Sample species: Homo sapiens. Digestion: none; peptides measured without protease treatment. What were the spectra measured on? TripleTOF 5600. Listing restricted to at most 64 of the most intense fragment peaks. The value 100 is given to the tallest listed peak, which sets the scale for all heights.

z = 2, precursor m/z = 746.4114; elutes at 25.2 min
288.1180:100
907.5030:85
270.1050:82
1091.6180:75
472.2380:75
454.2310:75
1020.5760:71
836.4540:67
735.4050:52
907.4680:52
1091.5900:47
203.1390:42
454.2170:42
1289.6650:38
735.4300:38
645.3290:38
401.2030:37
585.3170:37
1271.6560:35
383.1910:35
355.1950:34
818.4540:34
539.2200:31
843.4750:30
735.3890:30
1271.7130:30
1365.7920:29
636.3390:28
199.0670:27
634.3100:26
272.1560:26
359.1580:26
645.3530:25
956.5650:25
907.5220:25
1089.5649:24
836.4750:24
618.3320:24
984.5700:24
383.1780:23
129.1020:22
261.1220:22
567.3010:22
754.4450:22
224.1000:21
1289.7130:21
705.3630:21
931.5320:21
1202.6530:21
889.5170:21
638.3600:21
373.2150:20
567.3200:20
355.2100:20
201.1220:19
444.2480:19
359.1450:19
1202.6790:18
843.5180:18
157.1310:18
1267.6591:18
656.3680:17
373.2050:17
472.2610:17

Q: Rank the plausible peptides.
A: ESAIAIATGKM(ox)LSLA - 0.99

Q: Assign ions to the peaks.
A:
b2-H2O: 199.07
internal-LS: 201.12
y2: 203.14
internal-M(ox)L: 261.12
b3-H2O: 270.11
y3-H2O: 272.16
b3: 288.12
a4: 373.21
b4-H2O: 383.19
b4: 401.20
a5: 444.25
b5-H2O: 454.23
b5: 472.24
b6-H2O: 567.32
b6: 585.32
b13-H2O++: 636.34
y13++: 638.36
b13++: 645.35
b7: 656.37
y7: 735.41
y8-H2O: 818.45
y8: 836.45
y9: 907.50
y10-CH4SO: 956.57
y10: 1020.58
b11: 1089.56
y11: 1091.62
b12: 1202.65
b13-H2O: 1271.66
b13: 1289.67